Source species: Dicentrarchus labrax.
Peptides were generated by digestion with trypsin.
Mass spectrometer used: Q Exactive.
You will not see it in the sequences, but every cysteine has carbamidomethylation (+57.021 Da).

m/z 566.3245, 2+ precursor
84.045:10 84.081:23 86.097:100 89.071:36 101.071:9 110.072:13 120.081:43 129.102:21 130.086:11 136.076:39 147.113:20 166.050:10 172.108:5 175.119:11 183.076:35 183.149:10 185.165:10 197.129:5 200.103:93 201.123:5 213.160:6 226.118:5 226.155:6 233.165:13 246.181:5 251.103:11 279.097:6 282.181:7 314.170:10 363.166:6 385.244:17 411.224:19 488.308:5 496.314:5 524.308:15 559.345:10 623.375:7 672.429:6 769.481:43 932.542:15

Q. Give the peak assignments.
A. y1 147.11, y2 246.18, y4 488.31, y5 559.35, y6 672.43, y7 769.48, y7^2 385.24, y8 932.54, b2 200.10, b3 363.17, y1-H2O 129.10, y1-NH3 130.09, b2-NH3 183.08, a2 172.11, internal LV-CO 185.17, internal LV 213.16, internal PIA 282.18, internal IAE 314.17, internal PIAE 411.22, internal PIAEL 524.31, internal PIAELV 623.38, E-H2O immonium 84.05, K-NH3 immonium 84.08, L/I immonium 86.10, Q immonium 101.07, Y immonium 136.08

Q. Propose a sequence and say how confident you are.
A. AQYPIAELVK [0.99]

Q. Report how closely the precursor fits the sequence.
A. Theoretical m/z 566.3241; mass error +0.8 ppm.

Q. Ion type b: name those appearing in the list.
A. b2 and b3.

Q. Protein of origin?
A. NAD(P) transhydrogenase, mitochondrial (nnt, A0A8P4GE10), residues 941 to 950.

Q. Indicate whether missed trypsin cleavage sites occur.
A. The peptide contains none.